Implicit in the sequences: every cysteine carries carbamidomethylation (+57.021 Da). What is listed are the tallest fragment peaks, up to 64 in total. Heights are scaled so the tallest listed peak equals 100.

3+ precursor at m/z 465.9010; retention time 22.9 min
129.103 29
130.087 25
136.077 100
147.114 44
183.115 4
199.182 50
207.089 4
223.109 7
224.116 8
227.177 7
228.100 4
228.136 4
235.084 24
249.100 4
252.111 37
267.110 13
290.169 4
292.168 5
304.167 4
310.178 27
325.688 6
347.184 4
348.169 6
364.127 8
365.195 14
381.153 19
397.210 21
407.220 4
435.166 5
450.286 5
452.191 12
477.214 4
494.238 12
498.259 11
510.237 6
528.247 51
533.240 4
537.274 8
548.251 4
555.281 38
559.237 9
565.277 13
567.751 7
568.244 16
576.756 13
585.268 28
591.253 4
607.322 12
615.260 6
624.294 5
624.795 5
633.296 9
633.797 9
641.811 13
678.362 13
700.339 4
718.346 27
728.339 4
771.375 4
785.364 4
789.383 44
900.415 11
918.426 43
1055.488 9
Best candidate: IINHEAYGTSYK
Confidence: confident, 99%
Runners-up: -
Molecular formula: C63H94N16O20 | Calculated mass: 1394.6830 Da | Mass error: -1.3 ppm | Share of listed intensity explained: 82% | Cleavages seen: 11 of 11 | Protein: Aurora kinase (LOC113499204, A0A7E5W4E2) | Position in protein: 14-25 | Precursor neutral mass: 1394.681 Da
Interpreted peaks:
136.077  imm Y
528.247  y9++
199.182  a2+
789.383  y7+
147.114  y1+
918.426  y8+
555.281  y5+
252.111  int(NH)
129.103  y1-H2O+
585.268  y10++
310.178  y2+
718.346  y6+
130.087  y1-NH3+
397.210  y3+
381.153  int(NHE)
365.195  int(INH)
576.756  y10-NH3++
267.110  int(HE)
678.362  b6+
641.811  y11++
494.238  int(INHE)
452.191  int(NHEA)
607.322  b5+
900.415  y8-H2O+
498.259  y4+
1055.488  y9+
633.797  y11-NH3++ isotope
633.296  y11-NH3++
537.274  y5-H2O+
224.116  int(NH-CO)
227.177  b2+
292.168  y2-H2O+
249.100  int(HE-H2O)
228.136  int(IN)
771.375  y7-H2O+
304.167  b5++
700.339  y6-H2O+

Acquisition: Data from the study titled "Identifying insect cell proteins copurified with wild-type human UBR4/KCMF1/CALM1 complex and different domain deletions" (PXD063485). The sample derives from Trichoplusia ni. Conditions of this sample: strain: High Five cells; material: purified recombinant human UBR4/KCMF1/CALM1 complex with copurified insect proteins; extract: HisTrap affinity and size-exclusion purification. enzyme=trypsin. MS instrument: Orbitrap Exploris 480 | fragmentation: HCD.